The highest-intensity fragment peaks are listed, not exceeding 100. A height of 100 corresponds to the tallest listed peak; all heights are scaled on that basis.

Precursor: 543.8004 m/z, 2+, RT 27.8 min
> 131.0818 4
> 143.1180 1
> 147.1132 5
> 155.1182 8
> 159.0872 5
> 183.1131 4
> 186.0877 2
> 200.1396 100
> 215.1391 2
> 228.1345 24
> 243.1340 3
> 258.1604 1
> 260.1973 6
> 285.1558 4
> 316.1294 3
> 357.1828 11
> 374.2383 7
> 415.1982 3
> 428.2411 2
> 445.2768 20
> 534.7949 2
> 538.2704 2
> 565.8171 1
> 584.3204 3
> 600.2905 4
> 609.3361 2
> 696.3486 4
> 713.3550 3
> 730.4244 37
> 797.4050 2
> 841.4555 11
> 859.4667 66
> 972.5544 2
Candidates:
#1 [Carbamidomethyl]-GLEWVANIK | probable, 85%
Molecular formula: C50H79N13O14
Calculated mass: 1085.5869 Da
Precursor error: -0.6 ppm
Bond coverage: 7 of 8
From protein: Immunoglobulin heavy variable 3-7 (IGHV3-7, P01780)
Protein positions: 63-71
Protein's organism: Homo sapiens
Precursor neutral mass: 1085.586 Da
Peak annotations:
147.1132  y1
260.1973  y2
374.2383  y3
445.2768  y4
730.4244  y6
859.4667  y7
972.5544  y8
228.1345  b2
713.3550  b6
841.4555  y7-H2O
200.1396  a2
534.7949  precursor-H2O++
186.0877  int(AN)
215.1391  int(LE-CO)
243.1340  int(LE)
285.1558  int(VAN)
316.1294  int(EW)
415.1982  int(EWV)

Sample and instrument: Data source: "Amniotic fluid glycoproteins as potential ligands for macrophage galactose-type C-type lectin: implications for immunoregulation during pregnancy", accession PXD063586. Sample organism: Homo sapiens. The study tests whether human amniotic fluid glycoproteins bind the macrophage galactose-type C-type lectin (MGL, CLEC10A), a possible immunoregulatory route during pregnancy. Amniotic fluid proteins were isolated by MGL pull-down and by the GalNAc-binding lectins WFL and VVL, and identified by LC-MS/MS. MGL-isolated proteins were also separated by gel into fractions. Sample conditions: material: amniotic fluid. Digestion protease: trypsin. Instrument = Orbitrap Exploris 480.